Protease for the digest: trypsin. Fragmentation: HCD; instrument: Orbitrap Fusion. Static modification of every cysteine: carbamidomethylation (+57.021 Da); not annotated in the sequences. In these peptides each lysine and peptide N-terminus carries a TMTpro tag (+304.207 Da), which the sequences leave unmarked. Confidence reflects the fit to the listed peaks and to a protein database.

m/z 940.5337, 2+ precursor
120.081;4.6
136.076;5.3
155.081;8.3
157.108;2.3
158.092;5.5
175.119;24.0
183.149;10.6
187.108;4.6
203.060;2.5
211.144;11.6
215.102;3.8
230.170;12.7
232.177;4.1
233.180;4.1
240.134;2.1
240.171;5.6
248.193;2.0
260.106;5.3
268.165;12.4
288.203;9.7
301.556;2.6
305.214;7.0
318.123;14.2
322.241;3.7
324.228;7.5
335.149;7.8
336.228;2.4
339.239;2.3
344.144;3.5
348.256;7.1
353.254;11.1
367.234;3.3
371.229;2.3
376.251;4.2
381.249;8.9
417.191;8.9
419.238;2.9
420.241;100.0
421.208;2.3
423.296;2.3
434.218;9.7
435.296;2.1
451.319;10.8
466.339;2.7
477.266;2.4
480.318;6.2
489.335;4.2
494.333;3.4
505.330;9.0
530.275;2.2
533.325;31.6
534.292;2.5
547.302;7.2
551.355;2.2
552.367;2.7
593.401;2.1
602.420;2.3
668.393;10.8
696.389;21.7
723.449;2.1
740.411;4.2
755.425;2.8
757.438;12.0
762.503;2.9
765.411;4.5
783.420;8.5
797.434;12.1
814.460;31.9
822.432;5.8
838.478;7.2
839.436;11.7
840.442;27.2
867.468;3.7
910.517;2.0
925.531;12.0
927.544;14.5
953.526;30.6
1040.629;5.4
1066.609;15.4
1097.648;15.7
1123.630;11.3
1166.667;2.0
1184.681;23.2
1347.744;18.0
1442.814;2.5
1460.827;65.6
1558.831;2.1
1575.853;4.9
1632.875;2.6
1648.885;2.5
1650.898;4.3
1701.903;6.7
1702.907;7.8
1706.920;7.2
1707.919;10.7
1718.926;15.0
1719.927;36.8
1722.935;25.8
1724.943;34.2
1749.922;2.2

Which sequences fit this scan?
DLYSGLIGPLIVCR
P(correct): 99%

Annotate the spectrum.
[(175.12, "y1"), (335.15, "y2"), (434.22, "y3"), (547.30, "y4"), (757.44, "y6"), (814.46, "y7"), (927.54, "y8"), (1040.63, "y9"), (1097.65, "y10"), (1184.68, "y11"), (1347.74, "y12"), (1460.83, "y13"), (420.24, "b1"), (533.33, "b2"), (696.39, "b3"), (783.42, "b4"), (840.44, "b5"), (953.53, "b6"), (1066.61, "b7"), (1123.63, "b8"), (157.11, "y1-18"), (158.09, "y1-17"), (318.12, "y2-17"), (417.19, "y3-17"), (530.28, "y4-17"), (740.41, "y6-17"), (797.43, "y7-17"), (910.52, "y8-17"), (1166.67, "y11-18"), (1442.81, "y13-18"), (765.41, "b4-18"), (822.43, "b5-18"), (505.33, "a2"), (668.39, "a3"), (755.43, "a4"), (925.53, "a6"), (155.08, "internal GP"), (183.15, "internal PL-28"), (211.14, "internal PL"), (260.11, "internal VC"), (268.17, "internal IGP"), (324.23, "internal PLI"), (371.23, "internal SGLI"), (381.25, "internal LIGP"), (421.21, "internal LYSG"), (423.30, "internal PLIV"), (136.08, "Y immonium"), (305.21, "intact tag")]

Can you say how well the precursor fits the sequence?
From the calculated m/z, 940.5354, an error of -1.8 ppm follows.

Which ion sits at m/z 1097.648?
Identity of m/z 1097.648: y10 - the last 10 residues (GLIGPLIVCR), charge 1+.

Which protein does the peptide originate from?
Ceruloplasmin (Cp, P13635), residues 882 to 895.